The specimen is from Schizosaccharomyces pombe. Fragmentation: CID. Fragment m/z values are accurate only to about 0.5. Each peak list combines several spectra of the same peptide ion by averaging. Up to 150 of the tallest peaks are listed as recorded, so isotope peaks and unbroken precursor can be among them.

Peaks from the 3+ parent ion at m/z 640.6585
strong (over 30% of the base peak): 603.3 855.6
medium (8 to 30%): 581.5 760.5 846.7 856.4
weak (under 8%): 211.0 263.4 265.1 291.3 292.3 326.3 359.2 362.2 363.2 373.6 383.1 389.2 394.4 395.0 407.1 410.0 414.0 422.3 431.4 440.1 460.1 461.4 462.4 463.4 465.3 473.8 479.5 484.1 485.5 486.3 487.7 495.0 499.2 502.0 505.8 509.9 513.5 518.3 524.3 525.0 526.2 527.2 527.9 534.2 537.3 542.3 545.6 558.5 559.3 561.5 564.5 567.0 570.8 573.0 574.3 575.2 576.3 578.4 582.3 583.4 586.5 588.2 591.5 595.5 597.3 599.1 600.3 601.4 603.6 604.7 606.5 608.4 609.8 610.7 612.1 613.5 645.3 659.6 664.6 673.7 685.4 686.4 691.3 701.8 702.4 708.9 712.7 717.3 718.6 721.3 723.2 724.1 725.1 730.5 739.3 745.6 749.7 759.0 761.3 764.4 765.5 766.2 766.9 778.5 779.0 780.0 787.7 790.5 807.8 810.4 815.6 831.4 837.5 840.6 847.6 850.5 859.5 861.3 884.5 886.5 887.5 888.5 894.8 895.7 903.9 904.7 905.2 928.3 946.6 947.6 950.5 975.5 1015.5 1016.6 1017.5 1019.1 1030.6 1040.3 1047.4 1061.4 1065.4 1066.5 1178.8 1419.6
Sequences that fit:
* IPPGHTQQDWDALVASGK (99%)
Mods: none; Calculated mass: 1918.9537 Da; Backbone bonds with an ion: 10 of 17; Species: Schizosaccharomyces pombe; Order not fixed by the main ion series: I1-P2, P3-G4, H5-T6, D11-A12, S16-K18
Marked peaks: 855.6 y16++ | 846.7 y16-H2O++ | 760.5 y8+ | 603.6 b6+ | 574.3 y6+ | 461.4 y5+ | 946.6 y9+ | 362.2 y4+ | 947.6 y9+ isotope | 473.8 y9++ | 859.5 b8+ | 778.5 y14++ | 659.6 y12++ | 815.6 b15++ | 575.2 y6+ isotope | 604.7 b6+ isotope